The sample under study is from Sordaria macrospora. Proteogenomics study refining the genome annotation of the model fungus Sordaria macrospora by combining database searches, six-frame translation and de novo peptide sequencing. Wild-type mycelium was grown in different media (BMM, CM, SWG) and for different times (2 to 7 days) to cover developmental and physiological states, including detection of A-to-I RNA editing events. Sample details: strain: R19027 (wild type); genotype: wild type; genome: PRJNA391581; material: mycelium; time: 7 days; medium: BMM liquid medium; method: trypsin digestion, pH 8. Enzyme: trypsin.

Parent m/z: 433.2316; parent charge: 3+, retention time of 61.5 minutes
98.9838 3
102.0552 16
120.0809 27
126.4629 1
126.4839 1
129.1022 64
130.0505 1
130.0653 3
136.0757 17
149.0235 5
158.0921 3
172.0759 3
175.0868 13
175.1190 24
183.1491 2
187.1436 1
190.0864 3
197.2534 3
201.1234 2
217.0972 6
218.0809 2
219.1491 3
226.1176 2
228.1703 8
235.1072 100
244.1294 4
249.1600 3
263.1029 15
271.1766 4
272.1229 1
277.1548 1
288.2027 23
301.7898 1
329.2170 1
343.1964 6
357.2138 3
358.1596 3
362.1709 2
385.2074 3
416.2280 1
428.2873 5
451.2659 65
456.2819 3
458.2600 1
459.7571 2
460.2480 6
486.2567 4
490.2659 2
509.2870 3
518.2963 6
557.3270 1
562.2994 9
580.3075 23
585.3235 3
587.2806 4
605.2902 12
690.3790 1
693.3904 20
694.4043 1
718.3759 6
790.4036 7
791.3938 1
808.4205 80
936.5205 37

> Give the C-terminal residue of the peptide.
Residue: arginine (R).

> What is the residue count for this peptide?
The peptide is 10 residues long.

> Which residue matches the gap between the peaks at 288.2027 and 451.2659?
The gap is 163.0632, which matches tyrosine (Y), residue mass 163.0633.

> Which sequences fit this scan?
#1 DFVKDLEYLR, 0.99

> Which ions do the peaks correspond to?
175.1190 = y1; 288.2027 = y2; 451.2659 = y3; 580.3075 = y4; 693.3904 = y5; 808.4205 = y6; 936.5205 = y7; 518.2963 = y8++; 263.1029 = b2; 362.1709 = b3; 490.2659 = b4; 605.2902 = b5; 718.3759 = b6; 158.0921 = y1-NH3; 271.1766 = y2-NH3; 562.2994 = y4-H2O; 790.4036 = y6-H2O; 791.3938 = y6-NH3; 459.7571 = y7-H2O++; 460.2480 = y7-NH3++; 509.2870 = y8-H2O++; 587.2806 = b5-H2O; 235.1072 = a2; 690.3790 = a6; 228.1703 = int VK; 244.1294 = int KD; 249.1600 = int YL-CO; 277.1548 = int YL; 343.1964 = int VKD; 357.2138 = int KDL; 358.1596 = int DLE; 456.2819 = int VKDL; 486.2567 = int KDLE; 102.0552 = immonium E; 120.0809 = immonium F; 136.0757 = immonium Y

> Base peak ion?
The ion observed at m/z 235.1072 is a2. It represents the first 2 residues (DF), charge 1+, minus CO.

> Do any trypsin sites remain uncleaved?
Missed cleavage count: 1; located after K4.

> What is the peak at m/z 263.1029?
m/z: 263.1029 | Ion: b2 | Description: the first 2 residues (DF), charge 1+